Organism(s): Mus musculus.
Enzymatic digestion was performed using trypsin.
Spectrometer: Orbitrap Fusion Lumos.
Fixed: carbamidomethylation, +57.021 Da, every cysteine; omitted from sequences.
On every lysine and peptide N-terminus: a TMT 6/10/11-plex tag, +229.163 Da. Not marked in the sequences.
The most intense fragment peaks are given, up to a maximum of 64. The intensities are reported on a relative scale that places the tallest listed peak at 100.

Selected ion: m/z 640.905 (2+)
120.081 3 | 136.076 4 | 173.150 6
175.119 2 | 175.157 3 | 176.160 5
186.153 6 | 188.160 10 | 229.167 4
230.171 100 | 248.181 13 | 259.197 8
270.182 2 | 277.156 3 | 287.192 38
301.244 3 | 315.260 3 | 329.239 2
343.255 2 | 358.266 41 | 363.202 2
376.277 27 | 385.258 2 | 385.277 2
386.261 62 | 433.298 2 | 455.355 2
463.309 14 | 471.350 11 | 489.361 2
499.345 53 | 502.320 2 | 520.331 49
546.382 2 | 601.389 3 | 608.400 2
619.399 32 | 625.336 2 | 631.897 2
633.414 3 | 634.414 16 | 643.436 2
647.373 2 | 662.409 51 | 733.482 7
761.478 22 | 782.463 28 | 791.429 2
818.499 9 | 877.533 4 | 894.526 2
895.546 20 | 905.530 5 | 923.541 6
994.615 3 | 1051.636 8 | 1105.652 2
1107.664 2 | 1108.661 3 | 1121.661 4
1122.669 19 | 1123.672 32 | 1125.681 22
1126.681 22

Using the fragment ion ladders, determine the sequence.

The precursor at m/z 640.905 with charge 2+ has a neutral mass of 1279.795 Da.

y ladder from the C-terminus, baseline water + proton = 19.018:
y1 376.277: +357.259 = K(+229.16)
y2 463.309: +87.032 = S
y3 520.331: +57.022 = G
y4 619.399: +99.068 = V
y5 782.463: +163.064 = Y
y6 895.546: +113.083 = L/I
y7 994.615: +99.069 = V
Difference between MH+ and the last y ion: 286.19 = G with the terminal +229.16

b series, reading in from the N-terminus, initial value a proton (1.007):
b1 287.192: +286.185 = G with the terminal +229.16
b2 386.261: +99.069 = V
b3 499.345: +113.084 = L/I
b4 662.409: +163.064 = Y
b5 761.478: +99.069 = V
b6 818.499: +57.021 = G
b7 905.530: +87.031 = S
The whole peptide (MH+ - H2O) lies 357.26 above the last b ion, matching K(+229.16)

The sequence assigned to this spectrum is GVLYVGSK, and its computed mass is 1279.791 Da. The ladders do not distinguish L from I.

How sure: 0.99
Marked peaks: Imm-Y at 136.076; cleaved tag at 230.171; a1 at 259.197; int(LY) at 277.156; b1 at 287.192; a2 at 358.266; y1 at 376.277; b2 at 386.261; y2 at 463.309; a3 at 471.350; b3 at 499.345; y3-H2O at 502.320; y3 at 520.331; y4-H2O at 601.389; y4 at 619.399; precursor-H2O(2+) at 631.897; a4 at 634.414; b4 at 662.409; a5 at 733.482; b5 at 761.478; y5 at 782.463; b6 at 818.499; y6-H2O at 877.533; y6 at 895.546; b7 at 905.530; y7 at 994.615